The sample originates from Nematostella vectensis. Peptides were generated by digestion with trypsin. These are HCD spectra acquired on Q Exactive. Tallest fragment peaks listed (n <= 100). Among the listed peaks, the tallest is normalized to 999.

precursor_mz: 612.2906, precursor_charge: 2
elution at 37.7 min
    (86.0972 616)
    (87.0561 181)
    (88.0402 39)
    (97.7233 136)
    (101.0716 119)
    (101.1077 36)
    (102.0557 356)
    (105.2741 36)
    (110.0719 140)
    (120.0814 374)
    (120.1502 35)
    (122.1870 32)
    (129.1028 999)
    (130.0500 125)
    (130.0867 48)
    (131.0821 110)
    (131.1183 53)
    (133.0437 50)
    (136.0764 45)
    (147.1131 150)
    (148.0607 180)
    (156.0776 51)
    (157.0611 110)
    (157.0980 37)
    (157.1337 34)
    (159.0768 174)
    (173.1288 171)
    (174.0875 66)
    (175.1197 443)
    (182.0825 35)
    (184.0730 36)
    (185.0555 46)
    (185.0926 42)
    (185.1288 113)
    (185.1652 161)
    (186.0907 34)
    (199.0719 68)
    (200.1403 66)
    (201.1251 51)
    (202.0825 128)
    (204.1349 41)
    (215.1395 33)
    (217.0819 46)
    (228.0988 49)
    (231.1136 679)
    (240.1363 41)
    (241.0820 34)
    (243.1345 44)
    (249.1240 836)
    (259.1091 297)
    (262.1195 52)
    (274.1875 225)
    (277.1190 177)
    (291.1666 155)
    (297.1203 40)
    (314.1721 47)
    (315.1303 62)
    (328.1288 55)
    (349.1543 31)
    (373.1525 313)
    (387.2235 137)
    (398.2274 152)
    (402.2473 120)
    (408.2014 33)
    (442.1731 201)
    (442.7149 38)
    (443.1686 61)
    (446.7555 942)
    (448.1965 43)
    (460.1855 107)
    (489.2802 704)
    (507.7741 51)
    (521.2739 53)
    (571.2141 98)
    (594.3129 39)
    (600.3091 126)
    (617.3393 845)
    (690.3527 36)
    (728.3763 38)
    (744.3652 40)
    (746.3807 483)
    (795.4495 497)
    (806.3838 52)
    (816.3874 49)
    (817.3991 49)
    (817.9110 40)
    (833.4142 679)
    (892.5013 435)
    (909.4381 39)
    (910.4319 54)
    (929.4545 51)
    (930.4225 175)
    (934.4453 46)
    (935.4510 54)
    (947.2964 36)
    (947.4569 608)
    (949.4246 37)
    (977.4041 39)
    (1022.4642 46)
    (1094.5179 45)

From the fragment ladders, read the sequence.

Precursor m/z 612.2906 at 2+ works out to 1222.567 Da neutral mass.

Starting from water plus a proton (19.018), the y series reads from the C-terminus:
y1 175.1197: +156.1019 = R
y2 274.1875: +99.0678 = V
y3 402.2473: +128.0598 = Q
y4 489.2802: +87.0329 = S
y5 617.3393: +128.0591 = Q
y6 746.3807: +129.0414 = E
y7 833.4142: +87.0335 = S
y8 947.4569: +114.0427 = N
y9 1094.5179: +147.0610 = F
Remainder from the last y ion to MH+: 129.06 = E

Spectrum assigned to EFNSEQSQVR (calc. 1222.558 Da).

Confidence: very strong
Marked peaks: y1 = 175.1197, y2 = 274.1875, y3 = 402.2473, y4 = 489.2802, y5 = 617.3393, y6 = 746.3807, y7 = 833.4142, y8 = 947.4569, y9 = 1094.5179, b2 = 277.1190, y5-NH3 = 600.3091, y6-H2O = 728.3763, y7-NH3 = 816.3874, y7-H2O 2+ = 408.2014, y8-H2O = 929.4545, y8-NH3 = 930.4225, b2-H2O = 259.1091, b3-H2O = 373.1525, b4-H2O = 460.1855, a1 = 102.0557, a2 = 249.1240, int. NS-CO = 174.0875, int. NS-H2O = 184.0730, int. SE-H2O = 199.0719, int. NS = 202.0825, int. SE = 217.0819, int. FN = 262.1195, int. FNS = 349.1543, immonium N = 87.0561, immonium Q = 101.0716, immonium F = 120.0814